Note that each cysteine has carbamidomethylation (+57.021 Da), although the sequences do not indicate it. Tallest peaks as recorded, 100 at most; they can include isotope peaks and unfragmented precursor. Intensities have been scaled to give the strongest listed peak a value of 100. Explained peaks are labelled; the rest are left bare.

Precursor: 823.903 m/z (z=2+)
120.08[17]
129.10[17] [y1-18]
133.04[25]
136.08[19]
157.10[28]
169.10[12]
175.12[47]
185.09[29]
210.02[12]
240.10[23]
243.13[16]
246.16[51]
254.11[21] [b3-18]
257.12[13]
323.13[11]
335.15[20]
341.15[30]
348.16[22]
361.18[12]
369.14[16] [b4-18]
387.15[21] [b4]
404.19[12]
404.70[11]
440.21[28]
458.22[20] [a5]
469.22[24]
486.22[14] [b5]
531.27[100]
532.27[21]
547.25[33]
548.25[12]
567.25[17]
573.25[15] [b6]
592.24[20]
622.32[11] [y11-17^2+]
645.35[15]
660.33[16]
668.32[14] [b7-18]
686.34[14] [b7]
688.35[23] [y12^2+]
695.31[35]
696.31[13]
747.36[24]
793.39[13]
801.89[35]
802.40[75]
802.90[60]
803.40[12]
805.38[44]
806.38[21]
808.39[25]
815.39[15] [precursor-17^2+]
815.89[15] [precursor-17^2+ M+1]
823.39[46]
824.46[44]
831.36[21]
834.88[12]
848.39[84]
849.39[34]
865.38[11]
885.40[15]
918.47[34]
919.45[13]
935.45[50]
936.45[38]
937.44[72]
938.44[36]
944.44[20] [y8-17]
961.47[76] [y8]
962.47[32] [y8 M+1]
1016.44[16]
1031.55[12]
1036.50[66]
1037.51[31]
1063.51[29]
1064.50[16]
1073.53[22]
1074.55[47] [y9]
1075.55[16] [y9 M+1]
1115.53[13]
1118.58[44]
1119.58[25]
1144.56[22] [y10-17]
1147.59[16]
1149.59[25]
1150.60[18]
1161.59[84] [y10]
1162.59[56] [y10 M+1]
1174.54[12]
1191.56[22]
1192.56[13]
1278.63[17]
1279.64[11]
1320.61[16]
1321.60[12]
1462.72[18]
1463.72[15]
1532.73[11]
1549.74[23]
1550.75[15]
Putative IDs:
  GDVDVSLPK[+27.9949]M[+15.9949]EGDLK	very low, 35%
  something unlisted	moderate, 65%
Neutral mass: 1645.791 Da

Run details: Sample: Homo sapiens. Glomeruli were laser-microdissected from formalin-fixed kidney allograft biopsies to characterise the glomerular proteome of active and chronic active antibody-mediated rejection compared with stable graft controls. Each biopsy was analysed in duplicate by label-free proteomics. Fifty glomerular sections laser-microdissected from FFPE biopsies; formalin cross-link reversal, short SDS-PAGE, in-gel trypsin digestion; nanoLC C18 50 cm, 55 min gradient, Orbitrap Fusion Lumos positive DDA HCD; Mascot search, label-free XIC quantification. Experimental condition: material: laser-microdissected glomeruli from FFPE kidney allograft biopsy. Peptides were generated by digestion with trypsin. Instrument for these spectra: Orbitrap Fusion Lumos.